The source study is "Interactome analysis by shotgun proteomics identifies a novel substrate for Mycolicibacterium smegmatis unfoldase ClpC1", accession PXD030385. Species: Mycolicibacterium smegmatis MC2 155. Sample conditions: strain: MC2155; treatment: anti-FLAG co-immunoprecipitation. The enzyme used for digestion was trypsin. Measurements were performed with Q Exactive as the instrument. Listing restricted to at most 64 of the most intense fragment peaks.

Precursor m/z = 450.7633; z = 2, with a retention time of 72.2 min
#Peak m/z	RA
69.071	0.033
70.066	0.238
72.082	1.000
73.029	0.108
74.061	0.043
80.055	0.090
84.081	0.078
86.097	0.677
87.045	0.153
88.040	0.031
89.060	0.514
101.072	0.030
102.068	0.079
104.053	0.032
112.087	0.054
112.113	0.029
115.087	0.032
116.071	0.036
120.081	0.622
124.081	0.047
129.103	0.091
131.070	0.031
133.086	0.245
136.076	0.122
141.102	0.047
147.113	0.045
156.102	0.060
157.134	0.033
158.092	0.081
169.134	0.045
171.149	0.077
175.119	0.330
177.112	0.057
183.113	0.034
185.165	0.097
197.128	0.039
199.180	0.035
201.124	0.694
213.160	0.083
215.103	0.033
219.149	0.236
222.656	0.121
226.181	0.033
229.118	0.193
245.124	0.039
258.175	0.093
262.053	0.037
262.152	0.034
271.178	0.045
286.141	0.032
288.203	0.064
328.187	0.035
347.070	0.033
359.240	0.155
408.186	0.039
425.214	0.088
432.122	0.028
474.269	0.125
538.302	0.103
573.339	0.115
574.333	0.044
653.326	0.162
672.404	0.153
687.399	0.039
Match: DIVVDALR
Conf.: secure, 99%
Calculated mass: 899.5076 Da
Precursor error: +4.9 ppm
Explained intensity: 48%
Protein: Glutamine--fructose-6-phosphate aminotransferase [isomerizing] (glmS, O68956)
Order not shown by the fragments: D1-I2
Fragment matches:
* 175.119 = y1
* 288.203 = y2
* 359.240 = y3
* 474.269 = y4
* 573.339 = y5
* 672.404 = y6
* 229.118 = b2
* 328.187 = b3
* 158.092 = y1-NH3
* 271.178 = y2-NH3
* 88.040 = a1
* 201.124 = a2
* 185.165 = internal IV-CO
* 213.160 = internal IV
* 215.103 = internal VD
* 286.141 = internal VDA
* 72.082 = immonium V
* 86.097 = immonium L/I
* 112.087 = immonium R-NH3